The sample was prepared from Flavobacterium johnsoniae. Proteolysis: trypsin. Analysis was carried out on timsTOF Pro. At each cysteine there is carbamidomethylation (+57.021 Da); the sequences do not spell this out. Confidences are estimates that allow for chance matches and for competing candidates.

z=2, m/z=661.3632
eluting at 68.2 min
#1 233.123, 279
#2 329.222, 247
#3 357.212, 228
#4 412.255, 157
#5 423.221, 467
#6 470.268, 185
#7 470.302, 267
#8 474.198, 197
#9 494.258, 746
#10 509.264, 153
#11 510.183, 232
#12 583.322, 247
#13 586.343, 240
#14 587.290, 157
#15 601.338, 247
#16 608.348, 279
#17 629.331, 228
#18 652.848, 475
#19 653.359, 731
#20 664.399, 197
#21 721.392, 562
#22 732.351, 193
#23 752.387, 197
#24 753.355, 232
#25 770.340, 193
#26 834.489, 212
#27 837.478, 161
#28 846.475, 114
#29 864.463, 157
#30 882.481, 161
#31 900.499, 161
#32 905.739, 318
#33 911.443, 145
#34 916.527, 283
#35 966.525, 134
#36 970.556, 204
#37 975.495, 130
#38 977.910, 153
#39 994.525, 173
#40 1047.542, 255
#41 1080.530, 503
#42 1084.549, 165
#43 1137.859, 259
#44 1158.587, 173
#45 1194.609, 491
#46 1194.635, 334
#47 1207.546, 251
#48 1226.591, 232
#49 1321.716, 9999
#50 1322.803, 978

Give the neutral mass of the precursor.
1320.712 Da = 2 × (m/z − 1.00728).

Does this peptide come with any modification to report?
No modifications to list.

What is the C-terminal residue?
K = lysine.

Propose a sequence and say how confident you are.
KLDMLNLAFEK
Certainty: 99%

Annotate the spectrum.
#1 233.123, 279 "none"
#2 329.222, 247 "a3"
#3 357.212, 228 "b3"
#4 412.255, 157 "none"
#5 423.221, 467 "y3"
#6 470.268, 185 "none"
#7 470.302, 267 "none"
#8 474.198, 197 "none"
#9 494.258, 746 "y4"
#10 509.264, 153 "none"
#11 510.183, 232 "none"
#12 583.322, 247 "b5-H2O"
#13 586.343, 240 "none"
#14 587.290, 157 "none"
#15 601.338, 247 "b5"
#16 608.348, 279 "none"
#17 629.331, 228 "none"
#18 652.848, 475 "p-NH3++"
#19 653.359, 731 "none"
#20 664.399, 197 "none"
#21 721.392, 562 "y6"
#22 732.351, 193 "none"
#23 752.387, 197 "none"
#24 753.355, 232 "none"
#25 770.340, 193 "none"
#26 834.489, 212 "y7"
#27 837.478, 161 "none"
#28 846.475, 114 "none"
#29 864.463, 157 "none"
#30 882.481, 161 "b8-NH3"
#31 900.499, 161 "none"
#32 905.739, 318 "none"
#33 911.443, 145 "none"
#34 916.527, 283 "none"
#35 966.525, 134 "none"
#36 970.556, 204 "none"
#37 975.495, 130 "none"
#38 977.910, 153 "none"
#39 994.525, 173 "none"
#40 1047.542, 255 "none"
#41 1080.530, 503 "y9"
#42 1084.549, 165 "none"
#43 1137.859, 259 "none"
#44 1158.587, 173 "b10-NH3"
#45 1194.609, 491 "none"
#46 1194.635, 334 "none"
#47 1207.546, 251 "none"
#48 1226.591, 232 "none"
#49 1321.716, 9999 "p"
#50 1322.803, 978 "none"

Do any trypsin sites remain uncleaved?
No cut occurred after K1, so the count is 1.

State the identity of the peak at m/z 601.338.
The peak at m/z 601.338 is b5: the first 5 residues (KLDML), charge 1+.

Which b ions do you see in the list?
b3 and b5.

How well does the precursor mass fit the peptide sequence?
Calculated m/z: 661.3629; error: +0.5 ppm.